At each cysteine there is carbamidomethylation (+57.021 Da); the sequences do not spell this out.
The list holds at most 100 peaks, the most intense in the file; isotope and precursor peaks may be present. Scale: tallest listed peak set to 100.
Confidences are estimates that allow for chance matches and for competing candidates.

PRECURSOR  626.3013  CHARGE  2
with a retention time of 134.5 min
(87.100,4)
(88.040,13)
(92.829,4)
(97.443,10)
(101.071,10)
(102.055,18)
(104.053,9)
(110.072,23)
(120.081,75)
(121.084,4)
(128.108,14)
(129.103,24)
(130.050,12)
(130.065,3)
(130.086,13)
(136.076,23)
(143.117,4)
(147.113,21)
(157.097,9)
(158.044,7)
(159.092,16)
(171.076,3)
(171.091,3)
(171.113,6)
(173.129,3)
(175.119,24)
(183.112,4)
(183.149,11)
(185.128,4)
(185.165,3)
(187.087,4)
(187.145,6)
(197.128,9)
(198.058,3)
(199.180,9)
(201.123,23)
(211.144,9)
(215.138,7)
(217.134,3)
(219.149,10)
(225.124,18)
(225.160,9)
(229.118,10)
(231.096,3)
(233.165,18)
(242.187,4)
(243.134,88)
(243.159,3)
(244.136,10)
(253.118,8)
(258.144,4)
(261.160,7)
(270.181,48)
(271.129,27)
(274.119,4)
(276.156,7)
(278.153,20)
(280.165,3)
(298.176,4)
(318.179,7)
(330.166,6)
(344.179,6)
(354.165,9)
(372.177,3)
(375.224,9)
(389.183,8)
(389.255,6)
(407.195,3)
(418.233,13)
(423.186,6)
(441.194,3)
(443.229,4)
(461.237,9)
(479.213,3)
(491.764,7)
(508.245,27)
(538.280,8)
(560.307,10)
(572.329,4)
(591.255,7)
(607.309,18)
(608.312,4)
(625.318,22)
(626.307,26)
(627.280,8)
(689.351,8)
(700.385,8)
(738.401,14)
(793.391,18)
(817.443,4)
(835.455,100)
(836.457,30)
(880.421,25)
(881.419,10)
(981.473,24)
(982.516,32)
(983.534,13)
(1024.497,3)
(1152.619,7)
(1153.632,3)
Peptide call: [+42.0106]-DLTSWVTEMK (prob. 85%)
Theoretical neutral mass: 1250.5853 Da
Error: +2.2 ppm
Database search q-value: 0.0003
Species: Mus musculus
Measured neutral mass: 1250.588 Da
Residues whose order the peaks leave open: none
Peak identities:
88.040  Imm-D
102.055  Imm-E
104.053  Imm-M
129.103  y(1)-H2O
130.050  a(1)
130.086  y(1)-NH3
147.113  y(1)
158.044  b(1)
159.092  Imm-W
243.134  a(2)
244.136  a(2) isotope
253.118  b(2)-H2O
271.129  b(2)
278.153  y(2)
330.166  VTE internal
344.179  a(3)
354.165  b(3)-H2O
372.177  b(3)
389.183  y(3)-H2O
407.195  y(3)
441.194  b(4)-H2O
508.245  y(4)
607.309  y(5)
608.312  y(5) isotope
793.391  y(6)
880.421  y(7)
881.419  y(7) isotope
981.473  y(8)

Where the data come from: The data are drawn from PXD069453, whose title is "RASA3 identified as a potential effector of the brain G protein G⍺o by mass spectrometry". The sample material stems from Mus musculus. Experimental condition: material: whole brain lysate immunoprecipitate; treatment: anti-Gαo IP, GTPγS; dose: 100 µM nucleotide; extract: gel plug in-gel tryptic digest. Cleaved with trypsin. Run on Q Exactive Plus, fragmented with HCD.